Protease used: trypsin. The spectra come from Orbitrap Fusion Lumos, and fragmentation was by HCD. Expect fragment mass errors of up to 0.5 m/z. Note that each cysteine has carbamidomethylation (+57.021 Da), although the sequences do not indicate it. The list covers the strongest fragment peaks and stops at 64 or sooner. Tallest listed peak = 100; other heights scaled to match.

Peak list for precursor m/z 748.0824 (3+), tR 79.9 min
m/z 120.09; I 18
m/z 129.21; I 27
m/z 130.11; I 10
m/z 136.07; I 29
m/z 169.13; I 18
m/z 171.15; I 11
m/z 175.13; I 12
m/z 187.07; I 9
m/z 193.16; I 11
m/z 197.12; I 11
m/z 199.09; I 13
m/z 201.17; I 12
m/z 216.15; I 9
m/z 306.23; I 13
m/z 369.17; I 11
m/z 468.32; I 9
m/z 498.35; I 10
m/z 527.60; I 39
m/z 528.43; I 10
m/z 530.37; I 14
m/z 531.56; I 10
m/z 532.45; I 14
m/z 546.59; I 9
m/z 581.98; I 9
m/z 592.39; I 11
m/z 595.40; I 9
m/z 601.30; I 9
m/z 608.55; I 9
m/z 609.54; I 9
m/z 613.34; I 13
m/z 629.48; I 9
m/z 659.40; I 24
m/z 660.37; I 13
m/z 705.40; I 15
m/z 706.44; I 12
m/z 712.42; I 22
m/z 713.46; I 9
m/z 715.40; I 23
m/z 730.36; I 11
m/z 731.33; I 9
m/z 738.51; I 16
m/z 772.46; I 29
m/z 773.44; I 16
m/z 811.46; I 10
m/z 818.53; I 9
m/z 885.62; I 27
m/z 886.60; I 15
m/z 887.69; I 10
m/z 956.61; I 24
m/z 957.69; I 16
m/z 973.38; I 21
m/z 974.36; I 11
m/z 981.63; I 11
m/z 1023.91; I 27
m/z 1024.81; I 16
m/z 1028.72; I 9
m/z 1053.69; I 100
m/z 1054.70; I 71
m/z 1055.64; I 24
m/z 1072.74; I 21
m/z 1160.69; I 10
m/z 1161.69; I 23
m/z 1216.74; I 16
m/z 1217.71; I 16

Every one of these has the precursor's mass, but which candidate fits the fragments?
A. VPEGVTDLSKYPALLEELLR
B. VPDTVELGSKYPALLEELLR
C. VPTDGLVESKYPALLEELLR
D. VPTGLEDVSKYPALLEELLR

Choice D, VPTGLEDVSKYPALLEELLR. Tally of matched b and y ions: 16 for A, 15 for B, 17 for C and 19 for D.

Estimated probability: 99%
Matched peaks: 136.07 imm. Y, 169.13 a2, 175.13 y1, 197.12 b2, 201.17 y3++, 468.32 b5, 527.60 y9++, 530.37 y4, 595.40 b11++, 659.40 y5, 660.37 y5 iso1, 712.42 b7, 713.46 b7 iso1, 715.40 y19+++, 772.46 y6, 773.44 y6 iso1, 811.46 b8, 885.62 y7, 886.60 y7 iso1, 956.61 y8, 957.69 y8 iso1, 973.38 y17++, 1023.91 y18++, 1053.69 y9, 1054.70 y9 iso1, 1216.74 y10